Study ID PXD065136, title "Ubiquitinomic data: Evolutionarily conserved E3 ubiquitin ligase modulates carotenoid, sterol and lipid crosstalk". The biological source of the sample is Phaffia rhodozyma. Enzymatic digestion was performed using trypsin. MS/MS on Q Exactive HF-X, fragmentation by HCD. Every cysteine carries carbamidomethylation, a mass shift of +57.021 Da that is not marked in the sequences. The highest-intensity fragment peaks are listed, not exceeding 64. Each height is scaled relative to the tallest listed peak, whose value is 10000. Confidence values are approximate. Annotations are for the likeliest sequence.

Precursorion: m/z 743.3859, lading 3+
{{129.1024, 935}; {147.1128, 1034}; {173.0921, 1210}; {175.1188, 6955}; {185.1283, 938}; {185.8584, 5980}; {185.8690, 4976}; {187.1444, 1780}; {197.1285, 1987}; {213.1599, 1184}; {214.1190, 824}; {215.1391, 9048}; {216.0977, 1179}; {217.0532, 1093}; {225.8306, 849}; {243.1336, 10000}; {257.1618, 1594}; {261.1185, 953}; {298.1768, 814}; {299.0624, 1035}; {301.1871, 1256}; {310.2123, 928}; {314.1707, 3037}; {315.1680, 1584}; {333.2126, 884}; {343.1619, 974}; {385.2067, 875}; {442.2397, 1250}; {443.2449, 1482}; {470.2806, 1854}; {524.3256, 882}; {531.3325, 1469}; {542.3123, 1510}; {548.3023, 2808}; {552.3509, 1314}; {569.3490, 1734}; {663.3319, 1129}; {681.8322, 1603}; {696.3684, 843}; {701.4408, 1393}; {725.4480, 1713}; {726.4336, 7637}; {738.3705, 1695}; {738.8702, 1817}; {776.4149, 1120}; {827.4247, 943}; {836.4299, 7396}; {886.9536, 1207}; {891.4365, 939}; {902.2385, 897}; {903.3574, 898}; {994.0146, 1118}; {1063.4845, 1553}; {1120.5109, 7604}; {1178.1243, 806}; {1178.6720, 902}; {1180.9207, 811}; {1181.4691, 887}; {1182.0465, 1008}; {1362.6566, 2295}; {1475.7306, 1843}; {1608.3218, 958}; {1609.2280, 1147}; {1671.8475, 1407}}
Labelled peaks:
| m/z | ion |
|---|---|
| 147.1128 | y1+ +K |
| 333.2126 | y3+ +SV |
| 548.3023 | y6+ +GSA |
| 663.3319 | y7+ +D |
| 776.4149 | y8+ +L |
| 891.4365 | y9+ +D |
| 1063.4845 | y11+ +GD |
| 1120.5109 | y12+ +G |
| 1362.6566 | y13+ +K(gg) |
| 681.8322 | y13++ |
| 1475.7306 | y14+ +L |
| 738.3705 | y14++ |
| 1671.8475 | y16+ +PV |
| 836.4299 | y16++ |
| 886.9536 | y17++ +T |
| 243.1336 | b2+ +LE |
| 314.1707 | b3+ +A |
| 385.2067 | b4+ +A |
| 129.1024 | y1-H2O+ |
| 827.4247 | y16-H2O++ |
| 215.1391 | a2+ |
| 173.0921 | AT internal |
| 197.1285 | PV internal |
| 213.1599 | VL internal |
| 214.1190 | AAA internal |
| 216.0977 | GSA internal |
| 298.1768 | TPV internal |
| 310.2123 | PVL internal |
| 315.1680 | AAAT internal |
| 343.1619 | EAAA internal |
| 552.3509 | PVLK(gg) internal |
| 738.8702 | y14++ iso1 |
Candidate: LEAAATPVLK(gg)GGDDLDGSASVK
Posterior probability: 0.99
Other candidates: n/a
Monoisotopic mass: 2227.1332 Da; Explained intensity: 56%; Protein: Invasion-inducing protein TIAM1/CDC24 and related RhoGEF GTPases (A0A0F7SIL1); Protein's organism: Phaffia rhodozyma